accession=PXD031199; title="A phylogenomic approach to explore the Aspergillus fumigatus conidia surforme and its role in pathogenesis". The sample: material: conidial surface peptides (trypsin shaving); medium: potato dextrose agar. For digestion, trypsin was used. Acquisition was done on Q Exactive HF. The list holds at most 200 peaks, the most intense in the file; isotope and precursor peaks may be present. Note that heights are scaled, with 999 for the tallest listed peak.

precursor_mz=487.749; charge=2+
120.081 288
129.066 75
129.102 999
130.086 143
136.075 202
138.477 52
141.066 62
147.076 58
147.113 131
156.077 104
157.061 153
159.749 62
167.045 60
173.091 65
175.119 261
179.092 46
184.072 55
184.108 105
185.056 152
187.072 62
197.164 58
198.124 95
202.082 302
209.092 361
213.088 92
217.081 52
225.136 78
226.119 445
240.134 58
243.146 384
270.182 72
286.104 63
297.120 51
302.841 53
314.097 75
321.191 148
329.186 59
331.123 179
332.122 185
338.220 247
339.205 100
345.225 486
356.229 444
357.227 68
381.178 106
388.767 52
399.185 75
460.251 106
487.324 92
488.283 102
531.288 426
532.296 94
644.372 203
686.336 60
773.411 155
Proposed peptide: SNEIADGIR
Assignment confidence: high
Alternatives: none found
PTMs: none; Elemental formula: C39H67N13O16; Calculated mass: 973.4829 Da; Explained intensity: 28%; Residues the ladder does not order: S1-N2, G7-I8
What each peak is:
y(3)	345.225
y(5)	531.288
b(2)	202.082
y(1)	175.119
y(6)	644.372
b(3)	331.123
y(7)	773.411
b(2)-NH3	185.056
y(4)	460.251
y(5)+i	532.296
b(3)-NH3	314.097
b(2)-H2O	184.072